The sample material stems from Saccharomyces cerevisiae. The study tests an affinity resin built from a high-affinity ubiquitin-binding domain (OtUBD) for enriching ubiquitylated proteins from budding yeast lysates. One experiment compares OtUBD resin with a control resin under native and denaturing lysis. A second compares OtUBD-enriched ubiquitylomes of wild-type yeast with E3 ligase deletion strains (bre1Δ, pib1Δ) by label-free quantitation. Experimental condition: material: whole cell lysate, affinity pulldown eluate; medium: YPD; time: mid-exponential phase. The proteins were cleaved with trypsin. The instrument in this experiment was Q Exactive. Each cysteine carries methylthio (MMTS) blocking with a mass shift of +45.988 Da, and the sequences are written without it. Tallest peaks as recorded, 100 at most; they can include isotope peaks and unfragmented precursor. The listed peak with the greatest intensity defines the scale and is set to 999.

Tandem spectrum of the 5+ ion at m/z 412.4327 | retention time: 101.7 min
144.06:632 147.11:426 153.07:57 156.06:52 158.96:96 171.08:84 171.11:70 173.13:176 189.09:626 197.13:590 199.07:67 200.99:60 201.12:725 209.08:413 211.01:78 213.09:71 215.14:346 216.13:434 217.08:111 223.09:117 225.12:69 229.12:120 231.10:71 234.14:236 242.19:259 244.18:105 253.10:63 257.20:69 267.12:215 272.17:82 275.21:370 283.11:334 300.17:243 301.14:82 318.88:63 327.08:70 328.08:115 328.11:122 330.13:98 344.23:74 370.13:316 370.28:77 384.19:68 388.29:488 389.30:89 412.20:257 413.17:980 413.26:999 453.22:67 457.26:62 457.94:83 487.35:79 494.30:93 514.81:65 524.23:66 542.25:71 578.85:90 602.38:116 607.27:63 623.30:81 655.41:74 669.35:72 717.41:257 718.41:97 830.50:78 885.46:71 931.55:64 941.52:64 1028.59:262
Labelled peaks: y1 147.11, a2 189.09, b2-H2O 199.07, b2 217.08, y4++ 244.18, y2-H2O 257.20, y2 275.21, b3-H2O 328.11, int DDV 330.13, int SKK 344.23, y3-H2O 370.28, y3 388.29, y3 isotope 389.30, y8-H2O++ 457.26, y12+++ 457.94, y4 487.35, y10++ 578.85, y5 602.38, y6 717.41, y6 isotope 718.41, y7 830.50, y8 931.55, y9 1028.59
Peptide: DTEIDLSKKPTLDDVLKK, probability 99%
Source protein: Very-long-chain enoyl-CoA reductase (TSC13, Q99190); Order taken from the database: D1-T2, E3-L6, S7-K8